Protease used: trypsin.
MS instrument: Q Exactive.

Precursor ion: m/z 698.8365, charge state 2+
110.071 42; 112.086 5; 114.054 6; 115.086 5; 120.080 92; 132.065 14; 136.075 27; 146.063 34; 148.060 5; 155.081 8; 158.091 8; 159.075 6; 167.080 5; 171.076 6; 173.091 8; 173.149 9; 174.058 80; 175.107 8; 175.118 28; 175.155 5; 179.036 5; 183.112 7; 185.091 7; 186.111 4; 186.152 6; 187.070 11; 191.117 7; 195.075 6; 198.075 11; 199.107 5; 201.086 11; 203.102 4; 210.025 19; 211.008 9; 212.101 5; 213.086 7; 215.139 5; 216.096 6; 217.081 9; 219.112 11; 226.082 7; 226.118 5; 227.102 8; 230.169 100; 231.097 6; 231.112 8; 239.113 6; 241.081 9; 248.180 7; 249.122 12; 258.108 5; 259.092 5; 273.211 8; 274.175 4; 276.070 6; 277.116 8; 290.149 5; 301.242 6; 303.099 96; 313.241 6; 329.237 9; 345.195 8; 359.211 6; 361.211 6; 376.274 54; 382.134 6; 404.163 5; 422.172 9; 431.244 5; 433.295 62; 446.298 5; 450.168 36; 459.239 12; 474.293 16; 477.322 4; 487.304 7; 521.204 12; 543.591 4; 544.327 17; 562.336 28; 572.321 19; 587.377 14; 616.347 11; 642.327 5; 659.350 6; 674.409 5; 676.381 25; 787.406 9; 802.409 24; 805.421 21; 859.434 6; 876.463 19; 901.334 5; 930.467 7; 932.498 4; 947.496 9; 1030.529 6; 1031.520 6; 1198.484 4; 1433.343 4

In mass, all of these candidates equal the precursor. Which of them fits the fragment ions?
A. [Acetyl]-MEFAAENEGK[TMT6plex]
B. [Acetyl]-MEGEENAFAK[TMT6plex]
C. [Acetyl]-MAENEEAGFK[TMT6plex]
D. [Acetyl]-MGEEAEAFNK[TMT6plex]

[Acetyl]-MEFAAENEGK[TMT6plex], listed as A. Counting the matched b and y ions gives 11 for A, 3 for B, 2 for C and 2 for D.

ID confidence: high, 99%
Assigned peaks: 376.274 (y1+ +K[TMT6plex]), 433.295 (y2+ +G), 562.336 (y3+ +E), 676.381 (y4+ +N), 805.421 (y5+ +E), 876.463 (y6+ +A), 947.496 (y7+ +A), 174.058 (b1+ +[Acetyl]-M), 303.099 (b2+ +E), 450.168 (b3+ +F), 521.204 (b4+ +A), 544.327 (y3-H2O+), 659.350 (y4-NH3+), 787.406 (y5-H2O+), 859.434 (y6-NH3+), 930.467 (y7-NH3+), 146.063 (a1+), 422.172 (a3+), 159.075 (int(EG-CO)), 173.091 (int(AE-CO)), 187.070 (int(EG)), 191.117 (int(FA-CO)), 201.086 (int(AE)), 219.112 (int(FA)), 249.122 (int(EF-CO)), 277.116 (int(EF)), 290.149 (int(FAA)), 120.080 (imm. F), 230.169 (tag ion)